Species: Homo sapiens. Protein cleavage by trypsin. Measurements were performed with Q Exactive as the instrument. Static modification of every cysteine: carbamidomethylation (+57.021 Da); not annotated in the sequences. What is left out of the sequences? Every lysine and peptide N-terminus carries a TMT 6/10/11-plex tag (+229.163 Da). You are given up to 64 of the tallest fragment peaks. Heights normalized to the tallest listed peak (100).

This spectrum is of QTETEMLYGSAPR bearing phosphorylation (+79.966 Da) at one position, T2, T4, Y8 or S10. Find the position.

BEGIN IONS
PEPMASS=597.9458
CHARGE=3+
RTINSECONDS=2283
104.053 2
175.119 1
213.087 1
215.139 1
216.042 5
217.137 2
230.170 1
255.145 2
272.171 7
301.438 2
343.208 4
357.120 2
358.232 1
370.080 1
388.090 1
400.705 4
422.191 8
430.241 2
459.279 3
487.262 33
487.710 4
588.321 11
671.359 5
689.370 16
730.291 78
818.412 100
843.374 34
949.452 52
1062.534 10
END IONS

Take y4 at 430.241 and y5 at 487.262: this evidence fits Y8 and not S10. For y6 at 730.291, b5 at 818.412 and b6 at 949.452, Y8 gives a match and placement on T4 gives none. There is a fit between y6 at 730.291, b5 at 818.412 and b6 at 949.452 and Y8, and none between y6 at 730.291, b5 at 818.412 and b6 at 949.452 and T2. site: Y8 | peptide: QTETEMLY(+79.97)GSAPR.

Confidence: 99%
Fragment assignments: 818.412 = b5 | 730.291 = y6 | 949.452 = b6 | 843.374 = y7 | 487.262 = y5 | 689.370 = b4 | 588.321 = b3 | 1062.534 = b7 | 422.191 = y7++ | 272.171 = y2 | 671.359 = b4-H2O | 216.042 = Y(ph) immonium | 487.710 = y8++ | 343.208 = y3 | 459.279 = b2 | 430.241 = y4 | 357.120 = int LY(+79.97) | 104.053 = M immonium | 255.145 = y2-NH3 | 358.232 = b1 | 230.170 = tag ion | 388.090 = int Y(+79.97)GS | 370.080 = int Y(+79.97)GS-H2O | 175.119 = y1